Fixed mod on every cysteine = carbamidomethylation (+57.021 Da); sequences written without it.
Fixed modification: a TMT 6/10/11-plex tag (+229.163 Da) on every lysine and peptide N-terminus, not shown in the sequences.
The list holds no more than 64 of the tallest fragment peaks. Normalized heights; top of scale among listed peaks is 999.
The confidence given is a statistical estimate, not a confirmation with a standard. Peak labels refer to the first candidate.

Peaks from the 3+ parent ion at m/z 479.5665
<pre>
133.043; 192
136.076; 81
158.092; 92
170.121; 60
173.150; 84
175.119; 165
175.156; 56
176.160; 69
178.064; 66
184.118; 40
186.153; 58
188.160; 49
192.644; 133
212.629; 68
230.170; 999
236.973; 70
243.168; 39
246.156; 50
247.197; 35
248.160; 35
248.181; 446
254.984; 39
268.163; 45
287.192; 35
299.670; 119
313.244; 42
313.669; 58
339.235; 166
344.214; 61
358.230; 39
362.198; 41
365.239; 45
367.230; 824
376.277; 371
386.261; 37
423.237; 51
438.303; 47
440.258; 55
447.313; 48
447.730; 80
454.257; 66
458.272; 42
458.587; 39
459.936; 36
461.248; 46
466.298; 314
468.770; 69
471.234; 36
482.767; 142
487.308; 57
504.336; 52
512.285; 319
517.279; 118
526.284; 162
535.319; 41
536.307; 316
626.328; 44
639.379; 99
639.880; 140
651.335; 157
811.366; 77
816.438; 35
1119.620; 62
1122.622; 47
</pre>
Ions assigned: {"230.170": "tag ion", "367.230": "b1", "376.277": "y1", "536.307": "y2", "466.298": "b2", "133.043": "Imm-C(cam)", "339.235": "a1", "651.335": "y3", "811.366": "y4", "313.669": "b3++", "438.303": "a2", "626.328": "b3", "184.118": "b1++"}
Suggested sequence: HVCCDCK
Confidence in the match: very high, 99%
Other contenders: none found
Modified residues: only the fixed ones; Theoretical neutral mass: 1435.6776 Da; Error: +0.0 ppm; Bonds covered: 6 of 6; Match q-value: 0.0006; Protein: E3 ubiquitin-protein ligase RNF34 (Rnf34, Q6AYH3); Position in protein: 76-82; Protein's organism: Rattus norvegicus; Observed mass: 1435.678 Da

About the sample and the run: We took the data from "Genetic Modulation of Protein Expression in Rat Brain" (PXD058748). This sample is of Rattus norvegicus origin. Experimental condition: material: whole brain. The protease used was trypsin. The peptide ions were fragmented by HCD; the mass spectrometer was Orbitrap Fusion.